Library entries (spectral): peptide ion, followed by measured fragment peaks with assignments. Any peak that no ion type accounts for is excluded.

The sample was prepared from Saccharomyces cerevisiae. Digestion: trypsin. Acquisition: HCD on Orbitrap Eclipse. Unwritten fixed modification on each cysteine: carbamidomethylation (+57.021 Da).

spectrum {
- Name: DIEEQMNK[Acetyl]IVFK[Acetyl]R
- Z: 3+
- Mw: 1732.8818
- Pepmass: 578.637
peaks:
x 175.119 | h 20 | ion y1
x 201.124 | h 95 | ion a2
x 229.119 | h 19 | ion b2
x 285.157 | h 12 | ion int(NK[Acetyl])
x 345.226 | h 13 | ion y2
x 358.162 | h 7 | ion b3
x 369.142 | h 10 | ion int(EEQ-H2O)
x 387.152 | h 6 | ion int(EEQ)
x 492.294 | h 52 | ion y3
x 591.363 | h 100 | ion y4
x 704.446 | h 48 | ion y5
x 746.303 | h 6 | ion b6
x 874.551 | h 10 | ion y6
x 988.594 | h 13 | ion y7
x 1030.451 | h 12 | ion b8
x 1119.637 | h 8 | ion y8
}
Confidence in the match: 0.90

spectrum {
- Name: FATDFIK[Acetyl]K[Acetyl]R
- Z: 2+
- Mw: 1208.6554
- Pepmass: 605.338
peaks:
x 120.081 | h 97 | ion F immonium
x 126.092 | h 46 | ion K(ac)-NH3 immonium
x 175.120 | h 34 | ion y1
x 189.087 | h 6 | ion int(TD-CO)
x 191.118 | h 67 | ion a2
x 217.083 | h 13 | ion int(TD)
x 219.114 | h 54 | ion b2
x 320.162 | h 10 | ion b3
x 345.226 | h 23 | ion y2
x 364.152 | h 11 | ion int(TDF)
x 388.246 | h 16 | ion y5^2+
x 417.178 | h 7 | ion b4-H2O
x 435.189 | h 11 | ion b4
x 487.279 | h 8 | ion y7-H2O^2+
x 498.305 | h 6 | ion y3-NH3
x 515.332 | h 91 | ion y3
x 522.797 | h 13 | ion y8-H2O^2+
x 596.333 | h 13 | ion prec-H2O^2+
x 628.416 | h 74 | ion y4
x 775.484 | h 79 | ion y5
x 890.511 | h 68 | ion y6
x 991.560 | h 100 | ion y7
x 1044.587 | h 7 | ion y8-H2O
x 1062.597 | h 27 | ion y8
}
Confidence in the match: 0.90

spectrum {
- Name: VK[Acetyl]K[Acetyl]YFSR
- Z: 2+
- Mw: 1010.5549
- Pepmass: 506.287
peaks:
x 120.081 | h 23 | ion F immonium
x 126.092 | h 72 | ion K(ac)-NH3 immonium
x 175.120 | h 29 | ion y1
x 262.152 | h 7 | ion y2
x 270.182 | h 16 | ion b2
x 409.221 | h 15 | ion y3
x 440.288 | h 7 | ion b3
x 456.752 | h 22 | ion y6^2+
x 572.285 | h 46 | ion y4
x 742.390 | h 100 | ion y5
x 912.496 | h 33 | ion y6
}
Confidence in the match: 0.90

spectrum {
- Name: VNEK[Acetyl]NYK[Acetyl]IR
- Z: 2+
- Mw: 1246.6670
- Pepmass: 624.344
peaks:
x 126.091 | h 82 | ion K(ac)-NH3 immonium
x 143.118 | h 10 | ion K(ac) immonium
x 175.120 | h 44 | ion y1
x 186.124 | h 12 | ion a2
x 197.093 | h 15 | ion b2-NH3
x 214.119 | h 29 | ion b2
x 244.093 | h 10 | ion int(NE)
x 288.204 | h 21 | ion y2
x 343.162 | h 14 | ion b3
x 396.189 | h 9 | ion int(NEK[Acetyl]-H2O)
x 414.200 | h 10 | ion int(NEK[Acetyl])
x 458.310 | h 40 | ion y3
x 621.374 | h 43 | ion y4
x 735.416 | h 100 | ion y5
x 905.522 | h 65 | ion y6
x 1017.546 | h 12 | ion y7-NH3
x 1034.565 | h 74 | ion y7
x 1148.608 | h 21 | ion y8
}
Confidence in the match: 0.90